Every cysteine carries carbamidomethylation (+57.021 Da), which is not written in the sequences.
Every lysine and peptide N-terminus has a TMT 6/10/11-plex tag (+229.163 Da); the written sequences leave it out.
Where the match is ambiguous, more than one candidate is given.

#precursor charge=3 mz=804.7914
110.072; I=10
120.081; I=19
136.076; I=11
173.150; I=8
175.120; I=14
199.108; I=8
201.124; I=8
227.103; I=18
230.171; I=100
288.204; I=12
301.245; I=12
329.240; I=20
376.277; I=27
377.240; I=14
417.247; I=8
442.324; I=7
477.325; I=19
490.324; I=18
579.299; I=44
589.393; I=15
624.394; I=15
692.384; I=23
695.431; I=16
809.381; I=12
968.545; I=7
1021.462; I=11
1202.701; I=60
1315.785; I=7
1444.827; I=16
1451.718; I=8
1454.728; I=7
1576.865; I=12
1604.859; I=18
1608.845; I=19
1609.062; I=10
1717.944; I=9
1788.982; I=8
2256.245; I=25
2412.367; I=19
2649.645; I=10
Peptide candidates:
1. VICKQDLECLAFTK	very strong, 99%
Mass error: -0.1 ppm
Intensity explained: 56%
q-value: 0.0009
Protein: HAUS augmin-like complex subunit 6 (HAUS6, Q7Z4H7)
Protein positions: 691-704
Precursor neutral mass: 2411.352 Da
Order taken from the database: C3-D6
Fragment annotation:
120.081: immonium F
230.171: intact tag
301.245: a1
329.240: b1
376.277: y1
442.324: b2
477.325: y2
624.394: y3
695.431: y4
968.545: y6
1202.701: b6
1315.785: b7
1444.827: b8
1576.865: a9
1604.859: b9
1717.944: b10
1788.982: b11
2412.367: precursor

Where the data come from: Organism: Homo sapiens. The sample: strain: iPSC line with NKX2-1 GFP and SFTPC tdTomato reporters; material: iPSC-derived alveolar epithelial type 2 cells; genotype: doxycycline-inducible KRAS G12D in AAVS1; extract: whole proteome; tmt mix: doxycycline vs vehicle. Digestion of the proteins employed trypsin. The instrument was Q Exactive HF-X. Fragments with a clear isotope pattern were recalculated as singly charged ions.